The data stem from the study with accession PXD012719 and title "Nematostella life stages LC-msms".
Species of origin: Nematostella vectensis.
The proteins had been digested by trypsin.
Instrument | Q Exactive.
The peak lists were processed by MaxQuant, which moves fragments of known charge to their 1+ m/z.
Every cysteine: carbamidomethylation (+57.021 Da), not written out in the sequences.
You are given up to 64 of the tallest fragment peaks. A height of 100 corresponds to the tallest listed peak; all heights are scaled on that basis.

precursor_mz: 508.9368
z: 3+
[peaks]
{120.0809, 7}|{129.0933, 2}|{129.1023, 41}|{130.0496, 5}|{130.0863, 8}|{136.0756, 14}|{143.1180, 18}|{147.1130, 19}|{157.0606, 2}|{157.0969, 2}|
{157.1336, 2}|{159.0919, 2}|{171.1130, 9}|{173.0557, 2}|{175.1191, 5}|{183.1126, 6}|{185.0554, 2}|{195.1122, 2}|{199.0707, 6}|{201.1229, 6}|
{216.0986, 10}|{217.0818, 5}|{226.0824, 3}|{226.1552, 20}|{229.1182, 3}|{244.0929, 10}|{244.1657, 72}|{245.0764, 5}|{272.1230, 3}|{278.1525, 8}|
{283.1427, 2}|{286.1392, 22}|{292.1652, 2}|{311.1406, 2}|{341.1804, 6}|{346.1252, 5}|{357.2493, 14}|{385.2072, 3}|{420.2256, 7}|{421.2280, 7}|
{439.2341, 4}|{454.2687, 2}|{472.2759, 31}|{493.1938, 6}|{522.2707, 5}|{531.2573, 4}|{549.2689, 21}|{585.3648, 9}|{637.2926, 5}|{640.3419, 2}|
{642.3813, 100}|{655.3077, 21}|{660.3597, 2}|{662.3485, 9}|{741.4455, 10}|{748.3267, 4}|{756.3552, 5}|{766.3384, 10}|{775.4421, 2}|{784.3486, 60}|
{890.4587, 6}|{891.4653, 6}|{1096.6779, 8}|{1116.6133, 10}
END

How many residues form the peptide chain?
Its length is 13 residues.

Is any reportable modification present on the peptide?
No, nothing to report.

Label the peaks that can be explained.
147.1130 (y1 +K), 244.1657 (y2 +P), 357.2493 (y3 +L), 472.2759 (y4 +D), 585.3648 (y5 +I), 642.3813 (y6 +G), 741.4455 (y7 +V), 292.1652 (b2 +KY), 439.2341 (b3 +F), 655.3077 (b5 +TD), 784.3486 (b6 +E), 129.1023 (y1-H2O), 130.0863 (y1-NH3), 226.1552 (y2-H2O), 454.2687 (y4-H2O), 421.2280 (b3-H2O), 522.2707 (b4-H2O), 637.2926 (b5-H2O), 766.3384 (b6-H2O), 756.3552 (a6), 143.1180 (internal-GI-CO), 157.0969 (internal-VG), 171.1130 (internal-GI), 199.0707 (internal-TD-H2O), 201.1229 (internal-EV-CO), 217.0818 (internal-TD), 229.1182 (internal-EV), 245.0764 (internal-DE), 283.1427 (internal-YF-CO), 286.1392 (internal-EVG), 311.1406 (internal-YF), 346.1252 (internal-TDE), 385.2072 (internal-VGID), 493.1938 (internal-FTDE), 120.0809 (immonium F), 136.0756 (immonium Y)

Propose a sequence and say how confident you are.
KYFTDEVGIDLPK, probability 0.99